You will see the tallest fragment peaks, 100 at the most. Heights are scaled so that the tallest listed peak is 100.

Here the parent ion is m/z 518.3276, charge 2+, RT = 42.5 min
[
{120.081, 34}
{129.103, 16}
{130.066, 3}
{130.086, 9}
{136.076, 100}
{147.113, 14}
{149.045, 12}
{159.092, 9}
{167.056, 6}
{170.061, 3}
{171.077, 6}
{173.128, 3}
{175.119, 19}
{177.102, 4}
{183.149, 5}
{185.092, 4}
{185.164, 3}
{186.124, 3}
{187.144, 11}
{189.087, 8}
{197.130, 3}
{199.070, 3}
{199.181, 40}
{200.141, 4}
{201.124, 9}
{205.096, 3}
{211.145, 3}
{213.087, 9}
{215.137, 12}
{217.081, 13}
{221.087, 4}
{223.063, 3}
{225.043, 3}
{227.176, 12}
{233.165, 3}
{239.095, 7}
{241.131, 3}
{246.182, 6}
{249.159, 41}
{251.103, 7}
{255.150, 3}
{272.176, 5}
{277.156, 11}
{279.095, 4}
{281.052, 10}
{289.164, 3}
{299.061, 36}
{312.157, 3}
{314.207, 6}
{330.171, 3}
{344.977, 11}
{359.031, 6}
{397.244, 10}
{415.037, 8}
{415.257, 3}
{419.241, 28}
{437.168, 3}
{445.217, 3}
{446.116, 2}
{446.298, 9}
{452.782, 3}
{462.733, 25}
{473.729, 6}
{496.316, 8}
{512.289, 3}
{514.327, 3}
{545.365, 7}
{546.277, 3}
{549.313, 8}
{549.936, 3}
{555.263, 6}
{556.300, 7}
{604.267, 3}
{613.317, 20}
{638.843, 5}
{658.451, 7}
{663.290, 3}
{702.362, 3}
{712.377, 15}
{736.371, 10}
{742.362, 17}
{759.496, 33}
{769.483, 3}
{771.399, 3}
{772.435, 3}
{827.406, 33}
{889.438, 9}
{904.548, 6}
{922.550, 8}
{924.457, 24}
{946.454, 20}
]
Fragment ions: 136.08 imm(Y) | 249.16 a2 | 759.50 y7 | 129.10 y1-H2O | 147.11 y1 | 215.14 y4-NH3 2+ | 277.16 b2 | 130.09 y1-NH3 | 446.30 y4 | 922.55 y8 | 658.45 y6 | 545.37 y5 | 246.18 y2 | 314.21 internal TLV | 904.55 y8-H2O | 415.26 internal TLVT | 452.78 y8-H2O 2+
Putative IDs: {"LYTLVTVVK": "almost certain"}
Formula: C50H86N10O13; Precursor error: +3.0 ppm; Bond coverage: 7 of 8; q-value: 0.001
Likely interfering peptide: ILTDYGFEGHPFR, charge 3, m/z 517.92; its peaks: 175.12 y1 | 227.18 b2 | 419.24 y3 | 556.30 y4 | 613.32 y5 | 742.36 y6 | 889.44 y7 | 946.45 y8

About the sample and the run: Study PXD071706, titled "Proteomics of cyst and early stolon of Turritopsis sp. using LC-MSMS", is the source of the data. Proteomic comparison of mechanical injury-induced cysts and early stolons of the immortal jellyfish Turritopsis sp., focusing on extracellular signal sensing and translation initiation. Three biological replicates of each stage were analysed label-free. Protease used: trypsin. Instrument: LTQ Orbitrap, HCD.